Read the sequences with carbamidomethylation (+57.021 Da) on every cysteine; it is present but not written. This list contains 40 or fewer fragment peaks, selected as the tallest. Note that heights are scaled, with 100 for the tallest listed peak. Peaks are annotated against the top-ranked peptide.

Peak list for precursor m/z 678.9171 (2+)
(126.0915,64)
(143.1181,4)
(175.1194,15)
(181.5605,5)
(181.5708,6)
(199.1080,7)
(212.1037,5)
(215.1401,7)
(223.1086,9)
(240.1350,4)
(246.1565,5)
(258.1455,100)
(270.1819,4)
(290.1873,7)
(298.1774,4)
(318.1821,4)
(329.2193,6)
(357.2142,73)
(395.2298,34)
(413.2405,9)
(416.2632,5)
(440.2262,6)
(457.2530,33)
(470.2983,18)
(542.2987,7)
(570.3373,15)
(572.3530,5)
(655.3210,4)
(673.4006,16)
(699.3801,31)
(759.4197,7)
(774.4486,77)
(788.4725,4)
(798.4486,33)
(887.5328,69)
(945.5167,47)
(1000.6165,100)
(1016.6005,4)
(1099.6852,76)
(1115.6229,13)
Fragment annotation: 175.1194 -> y1 +R, 246.1565 -> y2 +A, 572.3530 -> y5 +NVL, 673.4006 -> y6 +T, 774.4486 -> y7 +T, 887.5328 -> y8 +I, 1000.6165 -> y9 +L, 1099.6852 -> y10 +V, 258.1455 -> b2 +SK[Acetyl], 357.2142 -> b3 +V, 470.2983 -> b4 +L, 240.1350 -> b2-18, 329.2193 -> a3, 215.1401 -> internal-IT, 270.1819 -> internal-K[Acetyl]V, 126.0915 -> K(ac)-17 immonium, 143.1181 -> K(ac) immonium
ID: SK[Acetyl]VLITTNVLAR (0.98)
Mods: acetylation on K2
Elemental formula: C60H109N17O18
Theoretical neutral mass: 1355.8137 Da
Precursor mass error: +4.4 ppm
Bond coverage: 8 of 11
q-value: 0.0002
Source protein: ATP-dependent RNA helicase DBP5 (DBP5, P20449)
Protein positions: 381-392
Taxon: Saccharomyces cerevisiae
Order not fixed by the main ion series: S1-K2, N8-L10

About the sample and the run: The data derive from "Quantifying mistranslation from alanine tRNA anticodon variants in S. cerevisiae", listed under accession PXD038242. This sample is of Saccharomyces cerevisiae origin. The proteins underwent trypsin digestion. Instrument = Orbitrap Eclipse; fragmentation = HCD.